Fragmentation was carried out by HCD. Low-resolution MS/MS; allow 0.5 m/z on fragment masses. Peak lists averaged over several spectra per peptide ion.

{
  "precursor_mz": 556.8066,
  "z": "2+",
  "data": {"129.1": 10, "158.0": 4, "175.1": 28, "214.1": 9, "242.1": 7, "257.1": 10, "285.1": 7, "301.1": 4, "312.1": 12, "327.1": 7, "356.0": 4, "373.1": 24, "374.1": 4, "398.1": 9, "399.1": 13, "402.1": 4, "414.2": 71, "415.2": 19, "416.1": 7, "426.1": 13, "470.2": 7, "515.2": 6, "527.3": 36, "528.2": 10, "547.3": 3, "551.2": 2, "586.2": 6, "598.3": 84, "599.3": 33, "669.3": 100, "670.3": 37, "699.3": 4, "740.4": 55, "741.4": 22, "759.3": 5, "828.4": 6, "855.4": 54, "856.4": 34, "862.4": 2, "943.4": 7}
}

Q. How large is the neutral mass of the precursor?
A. In daltons, 1111.599, from (m/z − 1.00728) × 2.

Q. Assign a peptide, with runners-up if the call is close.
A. SGLDAAAIPAAR
Match probability: 99%

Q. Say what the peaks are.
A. 175.1 = y1, 414.2 = y4, 527.3 = y5, 598.3 = y6, 669.3 = y7, 740.4 = y8, 855.4 = y9, 373.1 = b4, 515.2 = b6, 586.2 = b7, 699.3 = b8, 158.0 = y1-17, 426.1 = b5-18, 374.1 = b4 isotope, 415.2 = y4 isotope, 528.2 = y5 isotope, 599.3 = y6 isotope, 670.3 = y7 isotope, 741.4 = y8 isotope, 856.4 = y9 isotope

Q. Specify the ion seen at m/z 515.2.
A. m/z 515.2 is assigned as b6, that is, the first 6 residues (SGLDAA), charge 1+.

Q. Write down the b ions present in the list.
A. b4, b6, b7 and b8.

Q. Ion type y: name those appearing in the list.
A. y1, y4, y5, y6, y7, y8 and y9.

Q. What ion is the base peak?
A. m/z 669.3 corresponds to y7, i.e. the last 7 residues (AAIPAAR), charge 1+.